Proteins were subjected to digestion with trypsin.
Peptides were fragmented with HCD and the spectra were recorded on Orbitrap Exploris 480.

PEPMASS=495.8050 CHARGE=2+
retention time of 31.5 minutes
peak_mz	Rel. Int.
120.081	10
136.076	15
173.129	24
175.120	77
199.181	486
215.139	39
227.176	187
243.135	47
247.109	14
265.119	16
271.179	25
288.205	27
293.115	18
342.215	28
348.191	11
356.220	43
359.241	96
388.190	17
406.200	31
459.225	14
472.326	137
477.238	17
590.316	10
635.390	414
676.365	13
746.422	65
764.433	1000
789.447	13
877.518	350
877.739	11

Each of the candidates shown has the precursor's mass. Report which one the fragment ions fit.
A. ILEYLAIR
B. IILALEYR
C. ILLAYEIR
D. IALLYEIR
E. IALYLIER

Answer: A
Ion types: b and y; matched: 9 for A, 4 for B, 5 for C, 3 for D and 2 for E.

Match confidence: almost certain
What each peak is: 764.433 y6 | 199.181 a2 | 635.390 y5 | 877.518 y7 | 227.176 b2 | 472.326 y4 | 359.241 y3 | 175.120 y1 | 746.422 y6-H2O | 243.135 internal LE | 356.220 b3 | 215.139 internal LE-CO | 406.200 internal LEY | 342.215 y3-NH3 | 288.205 y2 | 271.179 y2-NH3 | 293.115 internal EY | 477.238 internal EYLA | 388.190 internal LEY-H2O | 265.119 internal EY-CO | 136.076 Y immonium | 348.191 internal YLA